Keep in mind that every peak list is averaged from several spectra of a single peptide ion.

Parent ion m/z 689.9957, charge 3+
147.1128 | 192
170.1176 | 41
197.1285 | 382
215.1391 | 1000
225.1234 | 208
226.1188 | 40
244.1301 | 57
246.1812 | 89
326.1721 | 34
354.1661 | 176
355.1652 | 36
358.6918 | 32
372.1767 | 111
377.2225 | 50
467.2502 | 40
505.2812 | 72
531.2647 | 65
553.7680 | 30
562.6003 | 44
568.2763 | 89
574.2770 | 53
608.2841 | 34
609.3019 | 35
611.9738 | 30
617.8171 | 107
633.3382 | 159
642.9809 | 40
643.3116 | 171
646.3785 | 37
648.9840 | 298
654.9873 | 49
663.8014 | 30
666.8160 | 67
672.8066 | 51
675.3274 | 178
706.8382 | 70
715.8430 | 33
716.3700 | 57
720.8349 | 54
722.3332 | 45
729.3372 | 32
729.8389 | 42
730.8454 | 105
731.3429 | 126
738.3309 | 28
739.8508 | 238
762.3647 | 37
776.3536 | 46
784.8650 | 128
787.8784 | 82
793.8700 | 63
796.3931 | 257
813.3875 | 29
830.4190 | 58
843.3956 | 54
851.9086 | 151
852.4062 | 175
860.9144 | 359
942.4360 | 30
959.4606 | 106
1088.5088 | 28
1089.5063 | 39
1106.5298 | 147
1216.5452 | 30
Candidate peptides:
  EIELEDKFENM[+57.0215]GAQMVK (0.70)
  EIELEDK[+57.0215]FENMGAQMVK (0.10)
Peak assignments (best match): y1 (147.1128); a2 (215.1391); b2-H2O (225.1234); y2 (246.1812); b3-H2O (354.1661); b3-H2O 13C (355.1652); b3 (372.1767); y3 (377.2225); b4-H2O (467.2502); y4 (505.2812); y6 (633.3382); b6 (729.3372)

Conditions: Species sampled: Escherichia coli. The technique used to fragment the peptides was HCD.